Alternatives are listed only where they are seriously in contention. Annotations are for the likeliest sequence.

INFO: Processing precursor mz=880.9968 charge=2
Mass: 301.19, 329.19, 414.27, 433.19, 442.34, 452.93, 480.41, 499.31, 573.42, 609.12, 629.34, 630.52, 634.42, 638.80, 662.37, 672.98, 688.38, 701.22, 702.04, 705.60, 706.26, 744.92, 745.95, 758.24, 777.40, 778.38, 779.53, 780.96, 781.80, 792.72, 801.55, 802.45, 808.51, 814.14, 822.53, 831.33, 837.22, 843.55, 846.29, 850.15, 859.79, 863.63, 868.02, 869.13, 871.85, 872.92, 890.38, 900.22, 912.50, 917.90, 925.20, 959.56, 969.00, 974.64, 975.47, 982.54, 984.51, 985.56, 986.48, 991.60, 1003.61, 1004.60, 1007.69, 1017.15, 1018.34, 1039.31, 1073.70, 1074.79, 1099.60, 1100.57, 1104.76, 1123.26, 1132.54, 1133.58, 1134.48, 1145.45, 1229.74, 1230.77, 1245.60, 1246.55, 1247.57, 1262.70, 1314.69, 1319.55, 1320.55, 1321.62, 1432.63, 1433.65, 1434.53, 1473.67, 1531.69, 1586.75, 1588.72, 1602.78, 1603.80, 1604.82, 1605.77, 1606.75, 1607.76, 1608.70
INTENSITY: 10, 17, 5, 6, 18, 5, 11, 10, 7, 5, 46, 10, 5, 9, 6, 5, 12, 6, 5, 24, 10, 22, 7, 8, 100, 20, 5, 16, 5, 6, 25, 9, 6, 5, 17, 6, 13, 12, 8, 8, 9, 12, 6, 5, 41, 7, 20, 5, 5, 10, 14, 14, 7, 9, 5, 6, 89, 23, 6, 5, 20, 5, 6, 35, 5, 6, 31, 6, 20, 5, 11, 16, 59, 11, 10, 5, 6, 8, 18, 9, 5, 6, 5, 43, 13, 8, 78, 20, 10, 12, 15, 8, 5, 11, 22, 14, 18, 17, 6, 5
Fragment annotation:
777.40: b5
984.51: y7
1432.63: y11
1132.54: b8
629.34: y4
1319.55: y10
871.85: parent-H2O++
1433.65: y11 iso1
1099.60: y8
1003.61: b7
778.38: b5 iso1
890.38: b6
442.34: b2
1245.60: b9
329.19: b1
1320.55: y10 iso1
1473.67: b10
1133.58: b8 iso1
630.52: y4 iso1
301.19: a1
499.31: b3
1246.55: b9 iso1
1586.75: b11
758.24: y5
1262.70: y9
662.37: b4
1100.57: y8 iso1
1004.60: b7 iso1
414.27: a2
634.42: a4
Peptide candidates:
1. (tmt)-VLGYDLLELC(nem)LR - secure, 99%
PTMs: a TMT 6/10/11-plex tag on the N-terminus and N-ethylmaleimide on C10 | Explained intensity: 51% | Backbone bonds with an ion: 11 of 11 | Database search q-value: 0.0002 | Source protein: Malonyl-CoA-acyl carrier protein transacylase, mitochondrial (Mcat, Q8R3F5) | Location: 95-106 | Neutral mass: 1759.979 Da | Stretches of unproven order: none

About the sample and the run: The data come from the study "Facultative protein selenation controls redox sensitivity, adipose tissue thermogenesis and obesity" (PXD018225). The analysed material came from Mus musculus. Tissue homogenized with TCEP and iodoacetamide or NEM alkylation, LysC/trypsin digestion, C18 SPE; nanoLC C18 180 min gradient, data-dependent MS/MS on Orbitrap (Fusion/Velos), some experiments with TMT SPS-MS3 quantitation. The proteins had been digested by trypsin. Precursors were fragmented using CID; instrument: LTQ Orbitrap Velos. Fragment m/z values are accurate only to about 0.5.